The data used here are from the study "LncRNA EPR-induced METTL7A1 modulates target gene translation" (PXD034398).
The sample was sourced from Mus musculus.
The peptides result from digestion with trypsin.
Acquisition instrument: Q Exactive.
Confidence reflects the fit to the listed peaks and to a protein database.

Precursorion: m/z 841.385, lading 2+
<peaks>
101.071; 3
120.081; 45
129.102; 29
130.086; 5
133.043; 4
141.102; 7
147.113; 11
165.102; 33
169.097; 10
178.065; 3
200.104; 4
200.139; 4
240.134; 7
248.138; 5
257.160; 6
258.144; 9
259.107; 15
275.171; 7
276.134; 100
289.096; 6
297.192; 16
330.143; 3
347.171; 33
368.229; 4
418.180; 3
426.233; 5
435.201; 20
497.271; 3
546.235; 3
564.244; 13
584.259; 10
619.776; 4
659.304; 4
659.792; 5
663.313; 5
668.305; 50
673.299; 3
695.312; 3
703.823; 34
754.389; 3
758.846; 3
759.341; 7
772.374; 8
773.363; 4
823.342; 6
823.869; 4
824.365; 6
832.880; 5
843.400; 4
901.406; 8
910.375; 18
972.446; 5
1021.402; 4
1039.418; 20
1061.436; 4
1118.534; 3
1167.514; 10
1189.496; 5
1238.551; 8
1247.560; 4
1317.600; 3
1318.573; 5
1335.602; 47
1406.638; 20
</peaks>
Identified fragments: {"101.071": "immonium Q", "120.081": "immonium F", "129.102": "y1-H2O", "130.086": "y1-NH3", "133.043": "immonium C(cam)", "141.102": "internal-AP-CO", "147.113": "y1", "169.097": "internal-AP", "200.104": "internal-QA", "200.139": "internal-AK", "240.134": "internal-APA", "248.138": "a2", "257.160": "y2-H2O", "258.144": "y2-NH3", "259.107": "b2-NH3", "275.171": "y2", "276.134": "b2", "289.096": "internal-C[Carbamidomethyl]Q", "297.192": "internal-PAK", "330.143": "b3-NH3", "347.171": "b3", "368.229": "internal-APAK", "426.233": "internal-PAKE", "435.201": "y3", "546.235": "y4-H2O", "564.244": "y4", "584.259": "y9++", "619.776": "y10++", "659.304": "y11-H2O++", "659.792": "y11-NH3++", "663.313": "y5", "668.305": "y11++", "673.299": "internal-PAKESC[Carbamidomethyl]", "703.823": "y12++", "754.389": "b7-H2O", "758.846": "y13-H2O++", "823.342": "y6", "832.880": "p-NH3++", "910.375": "y7", "1021.402": "y8-H2O", "1039.418": "y8", "1118.534": "b10", "1167.514": "y9", "1238.551": "y10", "1317.600": "y11-H2O", "1318.573": "y11-NH3", "1335.602": "y11", "1406.638": "y12"}
Ranking:
1) FQAPAKESC[Carbamidomethyl]VEC[Carbamidomethyl]QK, probability 0.99
Formula: C70H112N20O24S2 | Matched intensity: 86% | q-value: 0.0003 | From protein: LIM domain and actin-binding protein 1 (Lima1, Q9ERG0) | Residues: 380-393 | Order taken from the database: F1-Q2